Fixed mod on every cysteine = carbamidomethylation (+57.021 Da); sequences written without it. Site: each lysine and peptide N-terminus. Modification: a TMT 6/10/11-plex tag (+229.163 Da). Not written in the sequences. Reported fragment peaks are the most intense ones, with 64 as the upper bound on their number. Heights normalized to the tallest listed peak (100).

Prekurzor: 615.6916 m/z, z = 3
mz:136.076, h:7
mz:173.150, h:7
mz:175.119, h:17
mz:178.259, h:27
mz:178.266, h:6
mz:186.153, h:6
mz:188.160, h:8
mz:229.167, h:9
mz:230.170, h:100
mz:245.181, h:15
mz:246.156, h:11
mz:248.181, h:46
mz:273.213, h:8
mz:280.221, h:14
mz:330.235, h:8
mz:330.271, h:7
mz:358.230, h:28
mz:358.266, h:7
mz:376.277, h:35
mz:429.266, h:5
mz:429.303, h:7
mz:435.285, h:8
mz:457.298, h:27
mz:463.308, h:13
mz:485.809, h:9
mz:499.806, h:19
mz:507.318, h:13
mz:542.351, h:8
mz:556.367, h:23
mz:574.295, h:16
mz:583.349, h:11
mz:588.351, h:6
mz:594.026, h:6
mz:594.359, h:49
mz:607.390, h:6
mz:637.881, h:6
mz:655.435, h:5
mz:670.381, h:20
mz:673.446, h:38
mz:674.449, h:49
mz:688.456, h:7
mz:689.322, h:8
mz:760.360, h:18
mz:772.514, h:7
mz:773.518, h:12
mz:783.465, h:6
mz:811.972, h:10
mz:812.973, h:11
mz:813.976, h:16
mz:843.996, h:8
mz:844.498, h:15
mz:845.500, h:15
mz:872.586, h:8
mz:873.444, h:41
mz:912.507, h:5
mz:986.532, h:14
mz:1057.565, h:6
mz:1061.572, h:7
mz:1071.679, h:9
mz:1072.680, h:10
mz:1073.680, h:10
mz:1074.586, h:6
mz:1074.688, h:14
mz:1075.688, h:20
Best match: KM[+15.9949]AQELYMK (0.90)
Theoretical neutral mass: 1844.0508 Da
Cleavages seen: 5 of 8
Neutral mass: 1844.053 Da
Residues the ladder does not order: K1-Q4
Labelled peaks: 136.076 [Y immonium]; 230.170 [tag ion]; 358.266 [y1-18]; 376.277 [y1]; 507.318 [y2]; 588.351 [b6(2+)]; 594.359 [parent-64(3+)]; 670.381 [y3]; 783.465 [y4]; 912.507 [y5]

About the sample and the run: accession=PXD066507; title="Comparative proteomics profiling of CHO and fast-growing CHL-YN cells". Source organism: Cricetulus griseus. Experimental condition: tmt channels: CHO-K1-IgG cells, CHL-YN-IgG cells, lung tissue (triplicates); fraction: 24. Protease for the digest: trypsin. Precursors were fragmented using HCD; instrument: Orbitrap Fusion Lumos.